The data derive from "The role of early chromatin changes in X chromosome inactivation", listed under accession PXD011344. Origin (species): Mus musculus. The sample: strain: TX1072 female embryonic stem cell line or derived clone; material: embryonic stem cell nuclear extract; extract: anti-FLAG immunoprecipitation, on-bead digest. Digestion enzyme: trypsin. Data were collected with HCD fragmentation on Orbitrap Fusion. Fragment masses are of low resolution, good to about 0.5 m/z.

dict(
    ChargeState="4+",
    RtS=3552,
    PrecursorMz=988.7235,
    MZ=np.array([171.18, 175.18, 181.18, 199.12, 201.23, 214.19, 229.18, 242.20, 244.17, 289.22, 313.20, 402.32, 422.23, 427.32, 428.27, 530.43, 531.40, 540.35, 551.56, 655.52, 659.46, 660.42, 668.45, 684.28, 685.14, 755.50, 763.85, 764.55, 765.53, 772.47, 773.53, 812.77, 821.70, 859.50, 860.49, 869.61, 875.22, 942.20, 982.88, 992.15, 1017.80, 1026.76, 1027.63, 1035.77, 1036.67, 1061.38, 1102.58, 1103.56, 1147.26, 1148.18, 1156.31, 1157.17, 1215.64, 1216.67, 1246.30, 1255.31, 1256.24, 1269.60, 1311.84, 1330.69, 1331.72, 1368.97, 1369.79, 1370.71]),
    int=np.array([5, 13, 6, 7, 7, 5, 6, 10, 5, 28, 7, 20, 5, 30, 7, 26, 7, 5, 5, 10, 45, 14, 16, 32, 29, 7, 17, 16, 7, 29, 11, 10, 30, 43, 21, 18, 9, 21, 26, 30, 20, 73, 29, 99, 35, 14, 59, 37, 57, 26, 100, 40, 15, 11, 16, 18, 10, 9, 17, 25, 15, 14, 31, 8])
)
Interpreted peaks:
- y1 +R, 175.18
- y2 +N, 289.22
- y3 +L, 402.32
- y4 +Q, 530.43
- y5 +E, 659.46
- y6 +I, 772.47
- y7 +S, 859.50
- y9 +DQ, 1102.58
- y10 +I, 1215.64
- y11 +D, 1330.69
- y14++ +PTL, 821.70
- y17++ +PGS, 942.20
- b11, 1269.60
- b13++ +QE, 763.85
- b15++ +PN, 869.61
- b18++ +TGS, 992.15
- b19++ +S, 1035.77
- b22++ +PGS, 1156.31
- b24++ +PT, 1255.31
- b25++ +L, 1311.84
- b26++ +D, 1368.97
- y6-NH3, 755.50
- b22-H2O++, 1147.26
- b24-H2O++, 1246.30
- y4 M+1, 531.40
- y5 M+1, 660.42
- y6 M+1, 773.53
- y7 M+1, 860.49
- y9 M+1, 1103.56
- y10 M+1, 1216.67
- y11 M+1, 1331.72
Best match: FQDDRVTNGVHQEPNTGSSPGSPTLDIDQSIEQLNR
Reliability: 0.99
Other contenders: none
Elemental formula: C164H259N51O63 | Calculated mass: 3950.8631 Da | Mass error: +0.5 ppm | Backbone bonds with an ion: 17 of 35 | From protein: Tensin-3 (Tns3, Q5SSZ5) | Location: 669-704 | Species: Mus musculus | Measured neutral mass: 3950.865 Da | Order not fixed by the main ion series: F1-H11, Q12-E13, P14-N15, T16-S18, P20-S22, P23-T24, D28-Q29